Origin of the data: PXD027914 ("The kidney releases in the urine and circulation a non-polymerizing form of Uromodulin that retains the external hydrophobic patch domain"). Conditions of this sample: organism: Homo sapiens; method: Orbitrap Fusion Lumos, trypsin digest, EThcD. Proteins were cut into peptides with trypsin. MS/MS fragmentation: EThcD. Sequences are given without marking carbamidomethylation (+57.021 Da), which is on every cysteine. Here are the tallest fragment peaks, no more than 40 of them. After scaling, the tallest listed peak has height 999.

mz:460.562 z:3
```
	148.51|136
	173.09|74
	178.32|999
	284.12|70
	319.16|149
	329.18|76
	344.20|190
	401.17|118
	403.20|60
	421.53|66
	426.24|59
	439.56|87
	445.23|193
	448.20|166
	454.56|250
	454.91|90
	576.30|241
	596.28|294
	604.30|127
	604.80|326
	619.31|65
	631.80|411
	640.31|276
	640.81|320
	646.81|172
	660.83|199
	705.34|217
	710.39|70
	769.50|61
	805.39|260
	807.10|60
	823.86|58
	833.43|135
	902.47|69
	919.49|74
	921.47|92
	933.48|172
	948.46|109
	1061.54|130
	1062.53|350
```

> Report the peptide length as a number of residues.
Number of residues: 12.

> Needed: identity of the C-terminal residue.
It is valine (V).

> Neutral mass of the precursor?
Subtract 1.00728 from the m/z and multiply the result by 3: 1378.664 Da.

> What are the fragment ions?
- 604.30: y10++
- 403.20: y10+++
- 805.39: z7+
- 933.48: z8+ +K
- 1062.53: z9+ +E
- 646.81: z11++ +TE
- 173.09: b2+ +AT
- 596.28: b10++
- 631.80: b11++ +A
- 319.16: c3+ +ATE
- 448.20: c4+ +E
- 576.30: c5+ +K
- 705.34: c6+ +E
- 833.43: c7+ +K
- 948.46: c8+ +D
- 1061.54: c9+ +L
- 604.80: c10++ +M(ox)
- 640.31: c11++ +A
- 284.12: b3-H2O+
- 454.56: precursor-H2O+++
- 640.81: c11++ iso1

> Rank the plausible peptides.
ATEEKEKDLM(ox)AV
Confidence in the match: 99%